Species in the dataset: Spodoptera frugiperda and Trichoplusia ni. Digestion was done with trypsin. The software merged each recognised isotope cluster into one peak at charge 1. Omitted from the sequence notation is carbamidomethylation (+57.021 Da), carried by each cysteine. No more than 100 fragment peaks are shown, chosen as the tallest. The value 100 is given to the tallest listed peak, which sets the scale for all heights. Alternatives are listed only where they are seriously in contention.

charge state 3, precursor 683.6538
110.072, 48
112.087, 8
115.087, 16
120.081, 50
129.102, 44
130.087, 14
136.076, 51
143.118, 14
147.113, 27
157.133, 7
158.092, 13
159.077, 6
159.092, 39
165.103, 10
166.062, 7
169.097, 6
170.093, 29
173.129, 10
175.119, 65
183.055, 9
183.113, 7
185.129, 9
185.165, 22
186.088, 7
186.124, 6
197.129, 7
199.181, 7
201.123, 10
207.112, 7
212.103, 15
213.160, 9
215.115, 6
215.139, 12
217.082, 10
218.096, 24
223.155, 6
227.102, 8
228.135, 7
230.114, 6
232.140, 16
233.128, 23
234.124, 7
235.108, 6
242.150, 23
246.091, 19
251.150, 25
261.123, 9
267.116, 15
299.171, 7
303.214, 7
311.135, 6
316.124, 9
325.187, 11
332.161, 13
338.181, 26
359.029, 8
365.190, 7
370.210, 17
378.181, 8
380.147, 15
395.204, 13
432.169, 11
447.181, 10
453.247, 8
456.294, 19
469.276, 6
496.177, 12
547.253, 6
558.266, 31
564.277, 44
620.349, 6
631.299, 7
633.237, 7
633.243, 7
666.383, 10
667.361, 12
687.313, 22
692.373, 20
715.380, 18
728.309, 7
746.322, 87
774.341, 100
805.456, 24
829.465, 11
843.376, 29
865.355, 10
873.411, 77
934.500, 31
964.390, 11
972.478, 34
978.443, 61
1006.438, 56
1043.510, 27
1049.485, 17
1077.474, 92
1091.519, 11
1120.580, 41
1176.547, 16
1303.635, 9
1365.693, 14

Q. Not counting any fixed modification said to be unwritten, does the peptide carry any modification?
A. None.

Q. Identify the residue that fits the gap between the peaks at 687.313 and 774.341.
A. The peaks are 87.028 apart, matching serine (S) with residue mass 87.032.

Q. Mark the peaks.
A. 175.12 y1 +R, 232.14 y2 +G, 395.20 y3 +Y, 558.27 y4 +Y, 687.31 y5 +E, 774.34 y6 +S, 873.41 y7 +V, 972.48 y8 +V, 1043.51 y9 +A, 1303.64 y11 +PY, 251.15 b2 +LH, 365.19 b3 +N, 631.30 b5 +EH, 746.32 b6 +D, 843.38 b7 +P, 1006.44 b8 +Y, 1077.47 b9 +A, 1176.55 b10 +V, 158.09 y1-NH3, 215.12 y2-NH3, 378.18 y3-NH3, 728.31 b6-H2O, 223.16 a2, 978.44 a8, 1049.49 a9, 207.11 int(YA-CO), 217.08 int(SE), 233.13 int(PY-CO), 235.11 int(YA), 261.12 int(PY), 332.16 int(PYA), 380.15 int(SEY), 496.18 int(NEHD), 110.07 imm(H), 112.09 imm(R-NH3), 136.08 imm(Y)

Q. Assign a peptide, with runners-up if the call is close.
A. LHNEHDPYAVVSEYYGR
Chance of being right: 99%

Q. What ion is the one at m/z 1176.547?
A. You are looking at b10 at m/z 1176.547, which corresponds to the first 10 residues (LHNEHDPYAV), charge 1+.

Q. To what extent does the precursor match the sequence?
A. The expected m/z is 683.6535, making the error +0.4 ppm.

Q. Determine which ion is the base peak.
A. Ion y6 is the peak at m/z 774.341: the last 6 residues (SEYYGR), charge 1+.